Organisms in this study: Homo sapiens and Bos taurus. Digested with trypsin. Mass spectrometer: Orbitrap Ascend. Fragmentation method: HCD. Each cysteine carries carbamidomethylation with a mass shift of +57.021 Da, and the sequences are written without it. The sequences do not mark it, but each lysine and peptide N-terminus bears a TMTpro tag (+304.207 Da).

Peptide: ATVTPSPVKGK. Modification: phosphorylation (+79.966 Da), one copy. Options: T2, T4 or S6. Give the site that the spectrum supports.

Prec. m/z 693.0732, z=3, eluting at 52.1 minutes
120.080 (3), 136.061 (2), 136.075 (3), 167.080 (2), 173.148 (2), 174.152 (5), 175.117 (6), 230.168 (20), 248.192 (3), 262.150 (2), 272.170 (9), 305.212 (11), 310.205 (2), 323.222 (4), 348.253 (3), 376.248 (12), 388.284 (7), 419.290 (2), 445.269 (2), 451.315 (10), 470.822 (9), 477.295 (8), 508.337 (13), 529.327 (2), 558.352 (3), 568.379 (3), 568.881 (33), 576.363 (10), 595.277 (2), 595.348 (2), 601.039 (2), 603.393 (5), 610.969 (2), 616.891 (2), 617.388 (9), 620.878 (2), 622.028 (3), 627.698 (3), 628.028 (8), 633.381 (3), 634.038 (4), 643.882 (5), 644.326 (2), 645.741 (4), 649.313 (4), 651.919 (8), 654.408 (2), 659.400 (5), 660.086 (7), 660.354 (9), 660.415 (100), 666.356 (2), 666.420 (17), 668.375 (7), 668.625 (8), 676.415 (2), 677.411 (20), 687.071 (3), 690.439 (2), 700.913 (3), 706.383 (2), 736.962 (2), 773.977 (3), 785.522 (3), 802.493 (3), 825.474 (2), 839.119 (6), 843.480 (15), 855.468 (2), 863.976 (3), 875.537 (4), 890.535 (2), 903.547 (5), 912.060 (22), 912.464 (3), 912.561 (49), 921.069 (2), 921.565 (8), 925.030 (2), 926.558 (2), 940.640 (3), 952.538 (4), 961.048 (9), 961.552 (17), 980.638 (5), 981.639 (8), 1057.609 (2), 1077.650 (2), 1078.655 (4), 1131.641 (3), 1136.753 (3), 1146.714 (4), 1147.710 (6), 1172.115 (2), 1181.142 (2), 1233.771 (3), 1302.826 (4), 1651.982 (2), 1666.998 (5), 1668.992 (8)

It is S6, and not T4, that fits b4 at 677.411 and y7(2+) at 700.913. Supporting ion data: b2 at 477.295, b3 at 576.363 and b4 at 677.411. Fit: S6, not T2. Localized to S6: ATVTPS(ph)PVKGK.

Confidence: 0.99
Peak assignments: intact tag at 305.212, a1 at 348.253, b1 at 376.248, y1 at 451.315, y3(2+) at 470.822, b2 at 477.295, y2 at 508.337, b3-H2O at 558.352, y5(2+) at 568.881, b3 at 576.363, y6-H3PO4(2+) at 603.393, y7-H3PO4(2+) at 651.919, b4-H2O at 659.400, p-H3PO4(3+) at 660.415, b4 at 677.411, p-H2O(3+) at 687.071, y7(2+) at 700.913, y10-H3PO4(2+) at 802.493, b6-H3PO4 at 843.480, y3 at 940.640, y5 at 1136.753, y7-H3PO4 at 1302.826